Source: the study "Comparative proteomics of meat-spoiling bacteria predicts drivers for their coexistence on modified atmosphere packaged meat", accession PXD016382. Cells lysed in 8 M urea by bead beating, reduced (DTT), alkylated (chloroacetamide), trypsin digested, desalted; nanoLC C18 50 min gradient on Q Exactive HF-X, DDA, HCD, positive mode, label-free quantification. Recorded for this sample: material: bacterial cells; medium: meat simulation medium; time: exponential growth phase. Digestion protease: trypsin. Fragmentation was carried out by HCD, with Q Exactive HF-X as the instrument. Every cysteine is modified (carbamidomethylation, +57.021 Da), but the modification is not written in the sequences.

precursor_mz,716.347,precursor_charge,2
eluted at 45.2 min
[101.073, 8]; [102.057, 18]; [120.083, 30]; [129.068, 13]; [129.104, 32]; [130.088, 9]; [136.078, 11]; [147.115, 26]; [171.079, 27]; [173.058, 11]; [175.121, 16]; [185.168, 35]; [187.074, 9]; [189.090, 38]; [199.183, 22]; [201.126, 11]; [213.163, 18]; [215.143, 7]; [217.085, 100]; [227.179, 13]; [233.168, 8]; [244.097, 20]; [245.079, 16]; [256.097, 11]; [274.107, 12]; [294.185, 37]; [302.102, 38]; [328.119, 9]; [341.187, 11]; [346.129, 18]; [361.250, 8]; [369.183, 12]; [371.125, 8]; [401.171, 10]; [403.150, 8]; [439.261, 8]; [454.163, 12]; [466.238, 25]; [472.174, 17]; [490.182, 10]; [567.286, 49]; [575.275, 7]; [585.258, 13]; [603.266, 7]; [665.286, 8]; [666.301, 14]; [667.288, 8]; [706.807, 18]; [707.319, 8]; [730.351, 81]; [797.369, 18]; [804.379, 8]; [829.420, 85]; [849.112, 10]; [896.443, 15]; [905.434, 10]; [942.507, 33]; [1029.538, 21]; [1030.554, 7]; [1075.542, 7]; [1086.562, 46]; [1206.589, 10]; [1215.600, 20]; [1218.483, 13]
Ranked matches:
1) TDEGSIVYTGDFK: 99%
Theoretical neutral mass: 1430.6565 Da | Share of listed intensity explained: 72% | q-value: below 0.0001 | Organism: Carnobacterium divergens | Observed mass: 1430.679 Da
Peaks accounted for:
[101.073, 8] [none]; [102.057, 18] [immonium E]; [120.083, 30] [immonium F]; [129.068, 13] [none]; [129.104, 32] [y1-18]; [130.088, 9] [y1-17]; [136.078, 11] [immonium Y]; [147.115, 26] [y1]; [171.079, 27] [none]; [173.058, 11] [internal GD]; [175.121, 16] [none]; [185.168, 35] [internal IV-28]; [187.074, 9] [internal EG]; [189.090, 38] [a2]; [199.183, 22] [none]; [201.126, 11] [internal SI]; [213.163, 18] [internal IV]; [215.143, 7] [none]; [217.085, 100] [b2]; [227.179, 13] [none]; [233.168, 8] [none]; [244.097, 20] [none]; [245.079, 16] [internal DE]; [256.097, 11] [internal EGS-18]; [274.107, 12] [internal EGS]; [294.185, 37] [y2]; [302.102, 38] [internal DEG]; [328.119, 9] [b3-18]; [341.187, 11] [none]; [346.129, 18] [b3]; [361.250, 8] [none]; [369.183, 12] [none]; [371.125, 8] [none]; [401.171, 10] [none]; [403.150, 8] [b4]; [439.261, 8] [none]; [454.163, 12] [none]; [466.238, 25] [y4]; [472.174, 17] [b5-18]; [490.182, 10] [b5]; [567.286, 49] [y5]; [575.275, 7] [a6]; [585.258, 13] [b6-18]; [603.266, 7] [b6]; [665.286, 8] [none]; [666.301, 14] [none]; [667.288, 8] [none]; [706.807, 18] [none]; [707.319, 8] [none]; [730.351, 81] [y6]; [797.369, 18] [none]; [804.379, 8] [none]; [829.420, 85] [y7]; [849.112, 10] [none]; [896.443, 15] [none]; [905.434, 10] [none]; [942.507, 33] [y8]; [1029.538, 21] [y9]; [1030.554, 7] [none]; [1075.542, 7] [none]; [1086.562, 46] [y10]; [1206.589, 10] [none]; [1215.600, 20] [y11]; [1218.483, 13] [none]